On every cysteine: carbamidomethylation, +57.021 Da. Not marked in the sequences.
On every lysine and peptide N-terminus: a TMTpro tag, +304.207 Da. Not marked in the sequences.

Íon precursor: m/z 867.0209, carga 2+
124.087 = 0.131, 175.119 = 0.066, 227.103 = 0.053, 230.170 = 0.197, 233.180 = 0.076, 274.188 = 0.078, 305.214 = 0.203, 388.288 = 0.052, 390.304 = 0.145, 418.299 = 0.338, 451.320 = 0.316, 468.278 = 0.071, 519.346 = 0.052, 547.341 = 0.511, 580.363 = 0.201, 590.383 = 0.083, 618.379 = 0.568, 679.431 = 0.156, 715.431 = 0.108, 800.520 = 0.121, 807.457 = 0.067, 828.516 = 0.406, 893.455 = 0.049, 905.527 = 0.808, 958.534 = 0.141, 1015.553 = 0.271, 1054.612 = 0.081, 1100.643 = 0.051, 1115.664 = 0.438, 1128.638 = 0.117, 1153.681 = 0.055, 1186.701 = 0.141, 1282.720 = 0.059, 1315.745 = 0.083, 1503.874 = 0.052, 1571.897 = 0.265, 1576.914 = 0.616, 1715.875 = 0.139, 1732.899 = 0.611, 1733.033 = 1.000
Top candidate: LEAPLPEVEK
Estimated probability: 0.99
Chemical formula: C67[13C]14H135N13[15N]4O23
Intensity explained: 66%
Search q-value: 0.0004
Protein match: Titin (TTN, A0A9F5I8Y1)
Observed mass: 1732.027 Da
Marked peaks: internal PE (227.103) | cleaved tag (305.214) | a1 (390.304) | b1 (418.299) | y1 (451.320) | a2 (519.346) | b2 (547.341) | y2 (580.363) | a3 (590.383) | b3 (618.379) | y3 (679.431) | b4 (715.431) | a5 (800.520) | b5 (828.516) | y5 (905.527) | b7 (1054.612) | y7 (1115.664) | b8 (1153.681) | y8 (1186.701) | b9 (1282.720) | y9 (1315.745) | precursor (1733.033)

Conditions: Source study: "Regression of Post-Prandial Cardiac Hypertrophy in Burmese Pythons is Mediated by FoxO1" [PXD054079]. Organism(s): Python bivittatus. Sample details: material: heart ventricle tissue; mixed: pooled feeding timepoints (TMT multiplex). Proteins were subjected to digestion with trypsin. Instrument of acquisition: Q Exactive HF-X. Charge deconvolution was applied to those fragments whose charge was readable.